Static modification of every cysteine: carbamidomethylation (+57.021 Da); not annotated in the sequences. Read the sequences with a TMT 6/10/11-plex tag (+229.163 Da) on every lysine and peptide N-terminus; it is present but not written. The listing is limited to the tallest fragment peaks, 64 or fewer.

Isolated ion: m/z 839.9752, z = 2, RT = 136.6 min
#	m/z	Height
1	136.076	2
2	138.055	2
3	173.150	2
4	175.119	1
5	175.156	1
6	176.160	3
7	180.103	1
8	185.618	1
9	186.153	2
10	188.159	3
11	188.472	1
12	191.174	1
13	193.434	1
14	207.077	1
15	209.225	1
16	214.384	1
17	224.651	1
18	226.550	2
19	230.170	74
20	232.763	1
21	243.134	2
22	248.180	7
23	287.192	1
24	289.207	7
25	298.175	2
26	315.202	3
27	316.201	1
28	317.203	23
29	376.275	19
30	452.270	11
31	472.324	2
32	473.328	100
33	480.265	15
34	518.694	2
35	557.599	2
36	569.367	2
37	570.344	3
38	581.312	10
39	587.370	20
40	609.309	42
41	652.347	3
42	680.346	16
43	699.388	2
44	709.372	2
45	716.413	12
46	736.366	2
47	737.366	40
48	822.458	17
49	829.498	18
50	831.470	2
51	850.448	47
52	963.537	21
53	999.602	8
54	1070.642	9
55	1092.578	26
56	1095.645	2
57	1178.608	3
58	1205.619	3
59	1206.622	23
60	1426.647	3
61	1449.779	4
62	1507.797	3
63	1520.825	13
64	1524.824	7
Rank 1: SYEAGILENPK, probability 99%
Chemical formula: C70[13C]8H125N15[15N]2O23; Precursor mass error: +0.9 ppm; Bonds covered: 10 of 10; From protein: Argininosuccinate synthase (ASS1, P00966); Organism: Homo sapiens; Peptide ends: one end was not made by the enzyme; Order taken from the database: none
Labelled peaks: 136.076 is imm(Y), 230.170 is cleaved tag, 243.134 is int LE, 289.207 is a1, 317.203 is b1, 376.275 is y1, 452.270 is a2, 473.328 is y2, 480.265 is b2, 570.344 is y3-NH3, 581.312 is a3, 587.370 is y3, 609.309 is b3, 652.347 is a4, 680.346 is b4, 699.388 is y4-NH3, 709.372 is a5, 716.413 is y4, 737.366 is b5, 822.458 is a6, 829.498 is y5, 850.448 is b6, 963.537 is b7, 999.602 is y7, 1070.642 is y8, 1092.578 is b8, 1206.622 is b9

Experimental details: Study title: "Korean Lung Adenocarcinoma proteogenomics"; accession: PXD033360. Sampled organism(s): Homo sapiens. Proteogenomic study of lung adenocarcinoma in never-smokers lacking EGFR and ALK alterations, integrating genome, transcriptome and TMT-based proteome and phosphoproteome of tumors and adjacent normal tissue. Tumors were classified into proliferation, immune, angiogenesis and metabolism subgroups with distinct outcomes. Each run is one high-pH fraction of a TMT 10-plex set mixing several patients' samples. Conditions of this sample: material: lung tissue; clinical group: never-smoker lung adenocarcinoma without EGFR or ALK alteration; extract: tryptic peptides, high-pH reversed-phase fraction, global proteome; fraction: 10. The peptides come from proteins digested with trypsin. The measurements used Q Exactive as the mass spectrometer and HCD for fragmentation.